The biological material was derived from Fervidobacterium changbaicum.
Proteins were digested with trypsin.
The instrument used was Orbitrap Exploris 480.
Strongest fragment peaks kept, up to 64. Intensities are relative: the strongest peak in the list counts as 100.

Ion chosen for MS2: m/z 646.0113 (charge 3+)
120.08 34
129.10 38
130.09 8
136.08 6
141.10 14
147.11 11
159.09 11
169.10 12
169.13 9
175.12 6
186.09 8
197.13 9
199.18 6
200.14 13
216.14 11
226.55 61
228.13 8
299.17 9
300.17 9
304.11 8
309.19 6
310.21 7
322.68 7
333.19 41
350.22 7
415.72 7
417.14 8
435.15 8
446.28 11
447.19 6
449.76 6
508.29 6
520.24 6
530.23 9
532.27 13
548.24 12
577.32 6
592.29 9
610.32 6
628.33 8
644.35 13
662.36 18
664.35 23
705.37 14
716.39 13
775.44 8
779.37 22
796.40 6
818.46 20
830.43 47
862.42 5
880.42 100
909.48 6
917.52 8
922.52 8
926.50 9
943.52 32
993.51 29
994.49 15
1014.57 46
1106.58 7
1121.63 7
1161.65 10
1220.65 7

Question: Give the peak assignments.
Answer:
y1 +K: 147.11
y2 +W: 333.19
y3 +L: 446.28
y4 +M: 577.32
y5 +S: 664.35
y6 +D: 779.37
y7 +T: 880.42
y8 +I: 993.51
y9 +L: 1106.58
y10 +N: 1220.65
b2 +SK: 216.14
b3++ +T: 159.09
b5 +TN: 532.27
b7 +LA: 716.39
b8 +N: 830.43
b8++: 415.72
b9 +L: 943.52
y1-H2O: 129.10
y1-NH3: 130.09
y7-H2O: 862.42
b3-H2O: 299.17
b6-NH3: 628.33
b9-NH3: 926.50
int(AN): 186.09
int(NL-CO): 200.14
int(NL): 228.13
int(LW): 300.17
int(TDS): 304.11
int(TDSM): 435.15
int(DSML): 447.19

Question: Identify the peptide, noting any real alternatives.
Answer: SKTTNLANLITDSMLWK, 99%
Probably mixed in: HVLPNTIFPVLIQASMR, 3+, precursor 646.03. Ions: y1 175.12, b3 350.22, b6 662.36, y6 705.37, b7 775.44, y7 818.46, y8 917.52, b8 922.52, y9 1014.57, y10 1161.65